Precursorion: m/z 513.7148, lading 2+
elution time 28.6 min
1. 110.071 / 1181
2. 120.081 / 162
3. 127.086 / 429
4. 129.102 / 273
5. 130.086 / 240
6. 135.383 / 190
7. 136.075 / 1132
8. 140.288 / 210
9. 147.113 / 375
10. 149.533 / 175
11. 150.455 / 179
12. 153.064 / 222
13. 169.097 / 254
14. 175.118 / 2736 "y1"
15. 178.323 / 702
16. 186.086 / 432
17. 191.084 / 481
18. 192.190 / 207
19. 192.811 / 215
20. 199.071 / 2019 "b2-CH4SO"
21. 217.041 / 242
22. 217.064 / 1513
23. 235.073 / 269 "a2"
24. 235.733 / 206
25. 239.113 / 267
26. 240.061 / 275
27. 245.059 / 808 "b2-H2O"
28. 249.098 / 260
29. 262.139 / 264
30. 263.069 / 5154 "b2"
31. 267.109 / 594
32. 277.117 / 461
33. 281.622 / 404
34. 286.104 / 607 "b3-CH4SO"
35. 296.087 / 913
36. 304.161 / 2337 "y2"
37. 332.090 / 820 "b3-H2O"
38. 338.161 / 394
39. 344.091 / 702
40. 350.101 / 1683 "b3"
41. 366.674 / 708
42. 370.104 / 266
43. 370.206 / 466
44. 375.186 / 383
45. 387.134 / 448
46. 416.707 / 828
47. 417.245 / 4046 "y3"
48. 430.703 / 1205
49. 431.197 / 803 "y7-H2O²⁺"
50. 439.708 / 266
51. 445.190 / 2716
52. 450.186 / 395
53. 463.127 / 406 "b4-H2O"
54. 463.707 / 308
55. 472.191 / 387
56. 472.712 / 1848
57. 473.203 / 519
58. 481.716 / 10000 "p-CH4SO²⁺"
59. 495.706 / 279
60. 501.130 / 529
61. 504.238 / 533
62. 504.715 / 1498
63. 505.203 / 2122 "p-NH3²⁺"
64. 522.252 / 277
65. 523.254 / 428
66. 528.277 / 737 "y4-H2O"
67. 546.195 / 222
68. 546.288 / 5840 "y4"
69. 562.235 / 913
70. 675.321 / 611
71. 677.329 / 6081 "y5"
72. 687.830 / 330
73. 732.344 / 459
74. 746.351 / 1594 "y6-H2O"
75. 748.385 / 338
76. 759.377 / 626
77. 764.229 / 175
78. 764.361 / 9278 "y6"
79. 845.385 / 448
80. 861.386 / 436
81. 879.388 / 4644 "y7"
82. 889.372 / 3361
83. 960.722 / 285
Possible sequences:
1. M[+15.9949]DSMELER (99%)
Elemental formula: C39H67N11O17S2
Intensity explained: 63%
Cleavages seen: 7 of 7
Precursor neutral mass: 1025.415 Da
Order not shown by the fragments: none

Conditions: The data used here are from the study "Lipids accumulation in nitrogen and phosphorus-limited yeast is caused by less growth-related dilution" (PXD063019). Organisms in this study: Yarrowia lipolytica and Rhodotorula toruloides. Sample conditions: strain: IFO0880; material: cells; method: label-free data-dependent acquisition, Orbitrap Fusion Lumos. The proteins underwent trypsin digestion. For these spectra the fragmentation method was HCD.